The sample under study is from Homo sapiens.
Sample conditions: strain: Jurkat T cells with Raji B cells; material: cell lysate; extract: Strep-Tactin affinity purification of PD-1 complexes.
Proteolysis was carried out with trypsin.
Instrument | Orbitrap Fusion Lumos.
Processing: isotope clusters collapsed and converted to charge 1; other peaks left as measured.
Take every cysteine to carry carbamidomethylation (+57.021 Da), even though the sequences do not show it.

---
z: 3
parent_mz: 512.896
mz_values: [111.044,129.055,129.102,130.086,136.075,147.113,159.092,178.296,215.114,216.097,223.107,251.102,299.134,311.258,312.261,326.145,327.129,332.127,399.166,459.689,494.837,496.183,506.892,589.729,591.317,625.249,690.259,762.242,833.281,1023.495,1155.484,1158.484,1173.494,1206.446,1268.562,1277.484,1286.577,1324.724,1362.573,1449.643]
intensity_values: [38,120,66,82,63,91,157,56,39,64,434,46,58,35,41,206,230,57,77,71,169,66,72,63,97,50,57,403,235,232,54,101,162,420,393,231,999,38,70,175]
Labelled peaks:
| m/z | ion |
|---|---|
| 147.113 | y1 |
| 591.317 | y5 |
| 1173.494 | y10 |
| 1286.577 | y11 |
| 1449.643 | y12 |
| 251.102 | b2 |
| 762.242 | b6 |
| 833.281 | b7 |
| 1206.446 | b10 |
| 1277.484 | b11 |
| 129.102 | y1-18 |
| 130.086 | y1-17 |
| 1155.484 | y10-18 |
| 1268.562 | y11-18 |
| 223.107 | a2 |
| 506.892 | precursor-18^3 |
| 332.127 | int. MEA |
| 136.075 | immonium Y |
Putative peptide: SYLNMDAIMEAIK with a calcium ion in place of two protons (+37.947 Da) (unlocalised)
Estimated confidence: 90%
Organism: Homo sapiens